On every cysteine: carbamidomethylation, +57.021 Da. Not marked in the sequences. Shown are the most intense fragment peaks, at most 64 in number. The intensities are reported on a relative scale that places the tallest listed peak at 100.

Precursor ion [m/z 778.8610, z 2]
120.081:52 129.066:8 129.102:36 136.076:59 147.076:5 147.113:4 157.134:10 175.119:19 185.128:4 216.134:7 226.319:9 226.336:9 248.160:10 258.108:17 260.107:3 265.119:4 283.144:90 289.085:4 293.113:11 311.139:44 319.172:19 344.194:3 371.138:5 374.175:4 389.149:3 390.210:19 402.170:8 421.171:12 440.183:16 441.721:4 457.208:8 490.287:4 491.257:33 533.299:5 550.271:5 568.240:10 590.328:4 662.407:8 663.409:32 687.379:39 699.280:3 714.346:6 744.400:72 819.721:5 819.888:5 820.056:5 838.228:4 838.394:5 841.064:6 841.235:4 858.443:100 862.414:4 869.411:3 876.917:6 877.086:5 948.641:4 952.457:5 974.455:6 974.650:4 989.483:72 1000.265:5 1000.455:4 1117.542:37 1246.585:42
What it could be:
1. FYEQMNGPVTAGSR | almost certain
Modified residues: none | Formula: C67H101N19O22S | Precursor error: -1.0 ppm | Explained intensity: 76% | Backbone bonds with an ion: 11 of 13 | Measured neutral mass: 1555.707 Da | Order taken from the database: F1-Y2, G12-S13
Annotation:
- 175.12: y1
- 319.17: y3
- 390.21: y4
- 491.26: y5
- 590.33: y6
- 687.38: y7
- 344.19: y7(2+)
- 744.40: y8
- 858.44: y9
- 989.48: y10
- 1117.54: y11
- 1246.59: y12
- 311.14: b2
- 440.18: b3
- 568.24: b4
- 699.28: b5
- 550.27: y11-18(2+)
- 283.14: a2
- 129.07: internal AG
- 258.11: internal EQ
- 260.11: internal QM
- 265.12: internal YE-28
- 293.11: internal YE
- 371.14: internal EQM-18
- 389.15: internal EQM
- 421.17: internal YEQ
- 120.08: immonium F
- 136.08: immonium Y

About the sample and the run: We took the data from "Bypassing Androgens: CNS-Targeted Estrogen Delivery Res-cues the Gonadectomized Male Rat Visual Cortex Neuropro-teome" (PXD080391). Sample organism: Rattus norvegicus. Conditions of this sample: strain: Brown Norway; material: visual cortex; treatment: orchiectomy. The proteins underwent trypsin digestion. Tandem mass spectra were obtained on Orbitrap Exploris 480.